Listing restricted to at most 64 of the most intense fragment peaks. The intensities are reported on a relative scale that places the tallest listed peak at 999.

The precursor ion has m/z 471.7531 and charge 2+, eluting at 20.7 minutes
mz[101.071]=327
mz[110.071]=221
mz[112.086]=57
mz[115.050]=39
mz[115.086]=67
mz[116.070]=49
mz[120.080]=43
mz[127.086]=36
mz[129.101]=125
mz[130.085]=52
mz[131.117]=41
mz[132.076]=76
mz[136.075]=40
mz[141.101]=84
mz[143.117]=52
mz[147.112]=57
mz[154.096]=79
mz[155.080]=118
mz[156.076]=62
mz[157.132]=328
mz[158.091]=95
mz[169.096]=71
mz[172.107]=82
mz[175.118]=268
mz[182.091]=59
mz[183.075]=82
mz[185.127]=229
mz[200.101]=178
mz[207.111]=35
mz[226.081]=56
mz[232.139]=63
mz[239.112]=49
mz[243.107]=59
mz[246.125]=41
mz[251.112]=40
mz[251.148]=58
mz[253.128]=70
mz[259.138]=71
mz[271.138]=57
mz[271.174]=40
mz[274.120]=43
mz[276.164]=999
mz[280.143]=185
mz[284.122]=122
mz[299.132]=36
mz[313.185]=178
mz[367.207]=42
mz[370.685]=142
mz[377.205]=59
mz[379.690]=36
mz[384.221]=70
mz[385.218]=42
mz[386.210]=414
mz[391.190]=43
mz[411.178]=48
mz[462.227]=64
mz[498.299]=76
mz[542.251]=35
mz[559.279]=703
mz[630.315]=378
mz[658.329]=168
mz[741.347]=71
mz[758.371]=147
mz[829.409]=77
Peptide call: LAQAPADTR (99%)
Mass error: -1.5 ppm
Bonds covered: 8 of 8
Organism: Brugia malayi
Observed mass: 941.492 Da
Specificity: one end was not made by the enzyme
Order taken from the database: none
Fragment ions:
ion	m/z
y1 +R	175.118
y2 +T	276.164
y3 +D	391.190
y4 +A	462.227
y5 +P	559.279
y5^2	280.143
y6 +A	630.315
y7 +Q	758.371
y7^2	379.690
y8 +A	829.409
b2 +LA	185.127
b3 +Q	313.185
b4 +A	384.221
y1-NH3	158.091
y2-NH3	259.138
y5-NH3	542.251
y5-H2O^2	271.138
y7-NH3	741.347
y7-H2O^2	370.685
a2	157.132
int(AP-CO)	141.101
int(AP)	169.096
int(AQ-CO)	172.107
int(AQ)	200.101
int(PAD)	284.122
imm(Q)	101.071
imm(R-NH3)	112.086

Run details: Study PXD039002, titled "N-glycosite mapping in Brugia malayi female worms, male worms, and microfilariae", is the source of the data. The analysed material came from Brugia malayi. Sample details: material: microfilariae; time: microfilariae; treatment: PNGase F deglycosylation in 18O water; extract: total tryptic peptides (no enrichment). Enzyme used for proteolysis: trypsin. For these measurements the instrument was Q Exactive and fragmentation was done by HCD.